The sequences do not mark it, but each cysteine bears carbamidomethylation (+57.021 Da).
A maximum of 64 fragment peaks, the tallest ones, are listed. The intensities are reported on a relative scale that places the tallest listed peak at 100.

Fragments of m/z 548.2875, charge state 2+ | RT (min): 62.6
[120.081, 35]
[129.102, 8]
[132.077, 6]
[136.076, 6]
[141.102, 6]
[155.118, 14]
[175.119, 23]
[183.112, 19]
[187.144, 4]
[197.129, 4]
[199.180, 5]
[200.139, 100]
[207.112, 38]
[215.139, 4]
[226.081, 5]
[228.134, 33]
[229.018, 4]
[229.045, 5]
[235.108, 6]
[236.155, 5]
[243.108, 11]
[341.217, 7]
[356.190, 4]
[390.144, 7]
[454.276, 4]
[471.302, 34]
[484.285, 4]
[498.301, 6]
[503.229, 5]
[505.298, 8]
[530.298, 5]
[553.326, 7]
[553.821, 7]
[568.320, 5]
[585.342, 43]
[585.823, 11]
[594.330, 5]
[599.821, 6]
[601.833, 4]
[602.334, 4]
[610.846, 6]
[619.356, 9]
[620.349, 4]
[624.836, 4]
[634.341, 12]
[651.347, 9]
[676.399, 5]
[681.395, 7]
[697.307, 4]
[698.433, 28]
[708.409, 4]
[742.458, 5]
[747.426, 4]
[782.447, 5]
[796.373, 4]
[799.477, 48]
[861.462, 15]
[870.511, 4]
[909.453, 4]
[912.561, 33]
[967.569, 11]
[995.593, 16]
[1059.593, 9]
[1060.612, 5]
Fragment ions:
imm F: 120.081
y1-H2O: 129.102
a2: 207.112
b2: 235.108
y5: 505.298
y6: 634.341
y7: 747.426
y8: 861.462
Peptide call: SFNLEASLSK
Certainty: 90%
Next best: none in contention
Modified residues: none; Elemental formula: C48H78N12O17; Monoisotopic mass: 1094.5608 Da; Cleavages seen: 4 of 9; Protein match: Vacuolar protein sorting-associated protein 8 homolog (VPS8, Q8N3P4); Position in protein: 26-35; Protein's organism: Homo sapiens; Measured neutral mass: 1094.560 Da; Order not fixed by the main ion series: S1-F2, A6-K10

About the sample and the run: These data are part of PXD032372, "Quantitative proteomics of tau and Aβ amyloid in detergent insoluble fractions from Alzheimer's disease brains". The origin of the sample is Homo sapiens. Experimental condition: material: frontal cortex; clinical group: Alzheimer's disease. The peptides come from proteins digested with trypsin. Tandem mass spectra were obtained on Orbitrap Eclipse by means of HCD fragmentation.